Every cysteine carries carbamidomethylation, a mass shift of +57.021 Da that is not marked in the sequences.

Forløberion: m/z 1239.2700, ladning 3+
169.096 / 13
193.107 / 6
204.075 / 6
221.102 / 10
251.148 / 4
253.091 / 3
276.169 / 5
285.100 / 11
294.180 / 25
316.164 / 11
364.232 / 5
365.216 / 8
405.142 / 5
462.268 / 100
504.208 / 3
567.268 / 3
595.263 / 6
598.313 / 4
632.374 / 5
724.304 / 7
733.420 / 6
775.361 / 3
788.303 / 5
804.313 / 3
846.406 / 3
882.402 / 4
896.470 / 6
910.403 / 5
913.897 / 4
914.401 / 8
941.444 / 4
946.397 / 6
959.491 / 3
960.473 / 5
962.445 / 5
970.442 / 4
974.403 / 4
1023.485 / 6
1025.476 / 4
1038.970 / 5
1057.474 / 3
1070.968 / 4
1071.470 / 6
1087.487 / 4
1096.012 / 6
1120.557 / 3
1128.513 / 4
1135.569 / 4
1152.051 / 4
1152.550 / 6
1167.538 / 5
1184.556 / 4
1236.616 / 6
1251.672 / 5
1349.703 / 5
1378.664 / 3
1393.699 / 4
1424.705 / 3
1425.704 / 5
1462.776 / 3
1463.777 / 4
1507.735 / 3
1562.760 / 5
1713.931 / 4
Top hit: HM[+15.9949]M[+15.9949]NLESVITYEGTHDIHLLITGMDVTGIPAFK (prob. 90%)
Mods: oxidation on M2 and oxidation on M3
Molecular formula: C164H259N41O51S3
Mass error: -5.8 ppm
Matched intensity: 65%
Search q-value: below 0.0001
From protein: glutaryl-CoA dehydrogenase (ETF) (Fjoh_1290, A5FKE5)
Position in protein: 360-392
Precursor neutral mass: 3714.788 Da
Peak annotations:
ion	m/z
y2+	294.180
y3+	365.216
y4+	462.268
y6+	632.374
y7+	733.420
y11+	1135.569
y12+	1236.616
y13+	1349.703
y14+	1462.776
b2+	285.100
b6+	788.303
b8+	974.403
b9+	1087.487
b18++	1070.968
y2-H2O+	276.169
b2-CH4SO+	221.102
b5-CH4SO+	595.263
b6-CH4SO+	724.304
b8-CH4SO+	910.403
b9-CH4SO+	1023.485
internal PA	169.096
internal IH	251.148
internal HD	253.091
internal PAF	316.164
internal IHL	364.232
internal TGMD	405.142
internal M[+15.9949]NLE	504.208
b18++ iso1	1071.470
y14+ iso1	1463.777

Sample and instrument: The sample analysed here came from Flavobacterium johnsoniae UW101. Experimental condition: strain: UW101; material: soluble fraction; extract: SDS-PAGE gel bands, trypsin digest. Proteolysis was carried out with trypsin. Mass spectrometer used: Orbitrap Fusion Lumos.